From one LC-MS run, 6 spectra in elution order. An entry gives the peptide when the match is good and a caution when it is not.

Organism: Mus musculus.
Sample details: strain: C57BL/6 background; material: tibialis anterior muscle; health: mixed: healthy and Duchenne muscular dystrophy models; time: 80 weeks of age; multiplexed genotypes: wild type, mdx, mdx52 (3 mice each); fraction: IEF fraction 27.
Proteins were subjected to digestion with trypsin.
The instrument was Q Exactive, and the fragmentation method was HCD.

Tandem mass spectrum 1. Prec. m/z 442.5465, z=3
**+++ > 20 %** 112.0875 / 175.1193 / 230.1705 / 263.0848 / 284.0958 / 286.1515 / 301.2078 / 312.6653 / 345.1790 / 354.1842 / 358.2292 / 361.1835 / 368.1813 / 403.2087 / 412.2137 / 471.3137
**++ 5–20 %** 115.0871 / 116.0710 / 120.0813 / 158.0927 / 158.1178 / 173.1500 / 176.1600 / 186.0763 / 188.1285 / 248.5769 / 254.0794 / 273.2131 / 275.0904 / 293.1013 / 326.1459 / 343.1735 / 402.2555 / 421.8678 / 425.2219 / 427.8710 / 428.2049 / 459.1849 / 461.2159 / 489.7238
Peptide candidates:
- (+229.16)-ATLPEADGER and a calcium ion in place of two protons (+37.947 Da), position not fixed by the fragments | 90%
Ions assigned: 112.0875 (imm R-17), 158.0927 (y1-17), 175.1193 (y1), 230.1705 (whole tag), 248.5769 (y4-18^2), 273.2131 (a1), 284.0958 (y5-18^2), 286.1515 (y2-18), 293.1013 (y5^2), 301.2078 (b1), 343.1735 (y3-18), 361.1835 (y3), 402.2555 (b2)

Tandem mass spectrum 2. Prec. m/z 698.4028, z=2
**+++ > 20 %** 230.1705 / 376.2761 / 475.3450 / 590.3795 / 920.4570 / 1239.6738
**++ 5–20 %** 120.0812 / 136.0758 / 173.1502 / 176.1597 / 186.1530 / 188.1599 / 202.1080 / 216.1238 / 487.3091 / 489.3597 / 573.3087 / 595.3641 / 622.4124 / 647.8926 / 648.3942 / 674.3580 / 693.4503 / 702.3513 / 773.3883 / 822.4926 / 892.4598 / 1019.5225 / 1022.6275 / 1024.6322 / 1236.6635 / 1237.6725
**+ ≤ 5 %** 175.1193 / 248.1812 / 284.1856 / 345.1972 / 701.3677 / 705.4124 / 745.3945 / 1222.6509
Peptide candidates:
- (+229.16)-DK(+100.02)EAFVK(+229.16) at M+1 | 90%
Modifications: a TMT 6/10/11-plex tag on the N-terminus, succinylation on K2 and a TMT 6/10/11-plex tag on K7
Ions assigned: 120.0812 (imm F), 230.1705 (whole tag), 345.1972 (b1), 376.2761 (y1), 475.3450 (y2), 573.3087 (b2), 622.4124 (y3), 674.3580 (a3), 693.4503 (y4), 702.3513 (b3), 745.3945 (a4), 773.3883 (b4), 822.4926 (y5), 892.4598 (a5), 920.4570 (b5), 1019.5225 (b6)

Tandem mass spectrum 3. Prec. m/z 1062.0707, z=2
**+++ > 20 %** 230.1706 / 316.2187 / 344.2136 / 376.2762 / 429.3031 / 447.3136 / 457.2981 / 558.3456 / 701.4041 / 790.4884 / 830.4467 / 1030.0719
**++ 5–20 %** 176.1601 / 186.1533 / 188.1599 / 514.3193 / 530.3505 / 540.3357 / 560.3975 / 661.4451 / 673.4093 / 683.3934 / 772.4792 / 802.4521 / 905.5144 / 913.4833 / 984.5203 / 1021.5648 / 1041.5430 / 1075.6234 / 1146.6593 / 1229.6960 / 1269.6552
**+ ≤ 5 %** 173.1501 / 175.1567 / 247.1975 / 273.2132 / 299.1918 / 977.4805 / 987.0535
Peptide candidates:
- (+229.16)-NLTE(+14.02)EM(+15.99)AGLDETIAK(+229.16) | 90%
Modifications: a TMT 6/10/11-plex tag on the N-terminus, methylation on E4, oxidation on M6 and a TMT 6/10/11-plex tag on K15
Precursor error: +1.7 ppm
Ions assigned: 230.1706 (whole tag), 316.2187 (a1), 344.2136 (b1), 376.2762 (y1), 429.3031 (a2), 447.3136 (y2), 457.2981 (b2), 530.3505 (a3), 540.3357 (b3-18), 558.3456 (b3), 560.3975 (y3), 661.4451 (y4), 673.4093 (a4), 683.3934 (b4-18), 701.4041 (b4), 772.4792 (y5-18), 790.4884 (y5), 802.4521 (a5), 830.4467 (b5), 905.5144 (y6), 913.4833 (b6-64), 977.4805 (b6), 984.5203 (b7-64), 1030.0719 (precursor-64^2), 1041.5430 (b8-64), 1075.6234 (y8), 1146.6593 (y9), 1229.6960 (y10-64), 1269.6552 (b10-64)

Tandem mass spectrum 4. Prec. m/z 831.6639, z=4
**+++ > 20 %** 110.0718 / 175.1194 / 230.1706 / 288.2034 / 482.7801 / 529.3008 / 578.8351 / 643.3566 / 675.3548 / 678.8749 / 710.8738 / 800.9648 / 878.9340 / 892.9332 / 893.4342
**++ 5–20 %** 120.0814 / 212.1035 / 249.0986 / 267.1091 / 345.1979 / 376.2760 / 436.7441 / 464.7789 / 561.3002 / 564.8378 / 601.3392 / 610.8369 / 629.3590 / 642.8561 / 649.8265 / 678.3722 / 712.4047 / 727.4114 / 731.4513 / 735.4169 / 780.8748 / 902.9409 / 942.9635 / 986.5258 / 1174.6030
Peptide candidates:
- (+229.16)-DK(+229.16)FDSC(+57.02)SFDLE(-18.01)VHESTGTTPNIDIR | 25%
- (+229.16)-DK(+229.16)FDSC(+57.02)SFD(-18.01)LEVHESTGTTPNIDIR | 10%
The doubt is over which residue is modified.
Ions assigned (top candidate): 110.0718 (imm H), 120.0814 (imm F), 175.1194 (y1), 230.1706 (whole tag), 288.2034 (y2), 345.1979 (b1), 482.7801 (b4^2), 649.8265 (b7^2), 727.4114 (y6), 780.8748 (b9^2), 892.9332 (b11^2), 893.4342 (b11^2 M+1), 986.5258 (y9), 1174.6030 (y11)

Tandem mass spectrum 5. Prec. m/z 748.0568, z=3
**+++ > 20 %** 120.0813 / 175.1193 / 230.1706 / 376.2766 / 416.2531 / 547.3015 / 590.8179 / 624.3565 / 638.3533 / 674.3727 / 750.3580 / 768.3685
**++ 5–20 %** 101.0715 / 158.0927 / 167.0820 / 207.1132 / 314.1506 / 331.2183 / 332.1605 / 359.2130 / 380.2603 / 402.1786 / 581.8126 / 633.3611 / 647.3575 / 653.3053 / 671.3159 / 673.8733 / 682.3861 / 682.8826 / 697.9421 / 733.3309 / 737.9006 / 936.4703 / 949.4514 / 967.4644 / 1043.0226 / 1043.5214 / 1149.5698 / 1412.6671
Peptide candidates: none found

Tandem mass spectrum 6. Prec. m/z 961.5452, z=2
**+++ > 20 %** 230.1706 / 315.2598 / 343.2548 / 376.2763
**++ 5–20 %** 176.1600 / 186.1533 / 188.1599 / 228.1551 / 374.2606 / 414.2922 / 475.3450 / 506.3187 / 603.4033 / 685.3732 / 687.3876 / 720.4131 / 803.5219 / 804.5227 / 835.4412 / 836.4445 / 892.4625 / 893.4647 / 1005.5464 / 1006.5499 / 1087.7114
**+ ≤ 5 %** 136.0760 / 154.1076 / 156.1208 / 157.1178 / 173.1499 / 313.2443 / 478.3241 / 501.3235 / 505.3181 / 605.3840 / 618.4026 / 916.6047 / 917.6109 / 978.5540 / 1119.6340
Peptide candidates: unidentified